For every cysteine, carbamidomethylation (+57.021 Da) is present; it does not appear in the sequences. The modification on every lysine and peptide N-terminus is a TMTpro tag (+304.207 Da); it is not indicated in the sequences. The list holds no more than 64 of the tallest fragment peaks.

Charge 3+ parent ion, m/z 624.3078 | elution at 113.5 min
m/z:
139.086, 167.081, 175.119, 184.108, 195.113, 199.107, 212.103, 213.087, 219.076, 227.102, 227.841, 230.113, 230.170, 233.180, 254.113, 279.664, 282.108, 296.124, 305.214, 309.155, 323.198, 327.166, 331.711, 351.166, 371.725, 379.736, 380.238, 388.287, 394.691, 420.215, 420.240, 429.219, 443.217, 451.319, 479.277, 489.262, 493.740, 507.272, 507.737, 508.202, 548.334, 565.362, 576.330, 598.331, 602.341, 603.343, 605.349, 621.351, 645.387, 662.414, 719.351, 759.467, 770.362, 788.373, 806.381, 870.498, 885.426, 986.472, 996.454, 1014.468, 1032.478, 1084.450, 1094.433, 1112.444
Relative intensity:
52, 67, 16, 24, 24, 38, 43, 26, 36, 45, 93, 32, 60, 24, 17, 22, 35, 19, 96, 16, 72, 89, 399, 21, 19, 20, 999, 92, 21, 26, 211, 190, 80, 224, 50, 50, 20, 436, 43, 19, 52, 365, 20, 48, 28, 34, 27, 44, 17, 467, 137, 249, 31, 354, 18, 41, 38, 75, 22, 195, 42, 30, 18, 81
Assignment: DSPDS[+79.9663]PEPPNK
ID confidence: almost certain
Modifications: phosphorylation on S5 | Chemical formula: C65[13C]14H126N15[15N]4O30P | Precursor error: +0.5 ppm | Neutral mass: 1869.902 Da | Stretches of unproven order: P3-D4, S5-E7
Annotation: PN-CO internal at 184.108 | PP internal at 195.113 | PE-CO internal at 199.107 | PN internal at 212.103 | PD internal at 213.087 | PE internal at 227.102 | intact tag at 305.214 | PPN internal at 309.155 | y3-NH3^2 at 323.198 | y3^2 at 331.711 | y4-NH3^2 at 371.725 | y4^2 at 380.238 | b1 at 420.240 | y1 at 451.319 | a2 at 479.277 | b2-H2O at 489.262 | b2 at 507.272 | y2-NH3 at 548.334 | y2 at 565.362 | a3 at 576.330 | y3-NH3 at 645.387 | y3 at 662.414 | b4 at 719.351 | y4 at 759.467 | b5-H3PO4 at 788.373 | y5-H2O at 870.498 | b6-H3PO4 at 885.426 | b7-H3PO4 at 1014.468 | a7 at 1084.450 | b7-H2O at 1094.433 | b7 at 1112.444

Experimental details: Sample source (organism): Homo sapiens. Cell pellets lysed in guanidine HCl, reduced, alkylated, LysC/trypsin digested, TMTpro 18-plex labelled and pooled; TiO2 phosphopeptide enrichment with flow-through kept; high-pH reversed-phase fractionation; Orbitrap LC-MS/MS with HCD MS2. Experimental condition: method: TMTpro 18-plex, Orbitrap HCD MS2. Protease: trypsin. Note that fragmentation was by HCD.